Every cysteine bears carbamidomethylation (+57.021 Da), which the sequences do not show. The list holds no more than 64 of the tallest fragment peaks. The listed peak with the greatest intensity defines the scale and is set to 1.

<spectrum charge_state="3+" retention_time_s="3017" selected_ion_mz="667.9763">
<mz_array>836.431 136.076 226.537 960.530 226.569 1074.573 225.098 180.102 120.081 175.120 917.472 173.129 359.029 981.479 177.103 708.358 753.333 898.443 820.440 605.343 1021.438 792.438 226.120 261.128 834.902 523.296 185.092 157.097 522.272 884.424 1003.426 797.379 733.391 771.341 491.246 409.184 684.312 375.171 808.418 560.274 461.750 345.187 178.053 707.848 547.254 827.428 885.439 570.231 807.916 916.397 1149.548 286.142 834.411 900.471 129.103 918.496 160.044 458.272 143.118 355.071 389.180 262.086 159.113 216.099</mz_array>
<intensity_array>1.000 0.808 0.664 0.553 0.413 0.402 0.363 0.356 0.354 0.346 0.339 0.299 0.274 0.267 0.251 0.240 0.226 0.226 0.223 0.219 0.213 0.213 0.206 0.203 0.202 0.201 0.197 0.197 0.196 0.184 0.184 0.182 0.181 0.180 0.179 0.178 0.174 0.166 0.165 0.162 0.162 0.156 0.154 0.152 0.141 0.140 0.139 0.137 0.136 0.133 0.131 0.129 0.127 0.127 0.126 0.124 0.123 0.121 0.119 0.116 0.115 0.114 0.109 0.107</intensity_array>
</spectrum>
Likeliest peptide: SHPQYASYSPSQFISM[Oxidation]R
Conf.: firm
Close rivals: none found
Modified residues: oxidation on M16; Chemical formula: C88H128N24O28S; Theoretical neutral mass: 2000.9051 Da; Matched intensity: 33%; Bonds covered: 8 of 16; Precursor neutral mass: 2000.907 Da; Order not fixed by the main ion series: S1-H2, P3-A6, Y8-S9, S11-F13, S15-M16
Fragment assignments: 120.081 [immonium F], 136.076 [immonium Y], 175.120 [y1], 225.098 [b2], 345.187 [y3-CH4SO], 389.180 [internal PQY], 409.184 [y3], 458.272 [y4-CH4SO], 491.246 [y8^2], 522.272 [y4], 547.254 [internal PQYAS], 605.343 [y5-CH4SO], 684.312 [b6], 753.333 [b7-H2O], 771.341 [b7], 797.379 [b14^2], 884.424 [y7], 916.397 [b8-H2O], 981.479 [y8], 1003.426 [b9-H2O], 1021.438 [b9]

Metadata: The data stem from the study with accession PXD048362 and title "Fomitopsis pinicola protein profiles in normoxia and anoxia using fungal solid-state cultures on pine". In terms of species, the sample is from Fomitopsis pinicola. Digestion: trypsin. MS used: Orbitrap Exploris 480.